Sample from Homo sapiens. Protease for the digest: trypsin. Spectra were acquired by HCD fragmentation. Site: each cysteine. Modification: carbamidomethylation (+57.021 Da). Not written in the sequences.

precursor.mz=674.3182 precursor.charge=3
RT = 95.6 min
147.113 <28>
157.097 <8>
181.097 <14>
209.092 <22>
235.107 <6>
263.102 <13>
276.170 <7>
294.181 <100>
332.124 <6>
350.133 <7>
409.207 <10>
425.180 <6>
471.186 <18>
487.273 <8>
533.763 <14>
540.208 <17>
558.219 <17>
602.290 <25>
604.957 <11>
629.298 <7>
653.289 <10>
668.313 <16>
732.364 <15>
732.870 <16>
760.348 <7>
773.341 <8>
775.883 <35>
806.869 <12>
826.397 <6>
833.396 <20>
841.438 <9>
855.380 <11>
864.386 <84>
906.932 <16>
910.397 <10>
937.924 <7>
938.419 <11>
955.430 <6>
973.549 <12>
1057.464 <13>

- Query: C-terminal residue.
  It is lysine (K).

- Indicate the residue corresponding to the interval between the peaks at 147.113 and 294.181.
  The peaks are 147.068 apart, matching phenylalanine (F) with residue mass 147.068.

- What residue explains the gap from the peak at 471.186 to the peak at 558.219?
  The gap comes to 87.033. The residue that fits is serine (S), residue mass 87.032.

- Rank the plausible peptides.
  (pyro)-QPFDSIFHSVRAEDDFK
ID confidence: 0.99
Not ruled out: n/a

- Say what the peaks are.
  294.181,y2+
864.386,b15++
775.883,y13++
147.113,y1+
602.290,y10++
209.092,b2+
833.396,y14++
471.186,b4+
540.208,b5-H2O+
558.219,b5+
732.870,y12++ 13C
906.932,y15++
668.313,parent-H2O+++
732.364,y12++
533.763,y9++
181.097,a2+
263.102,int FD
806.869,b14++
604.957,y15+++
855.380,b15-H2O++
938.419,b16++ 13C
409.207,y3+
937.924,b16++
350.133,int FDS
276.170,y2-H2O+
235.107,int FD-CO
332.124,int FDS-H2O
955.430,b8+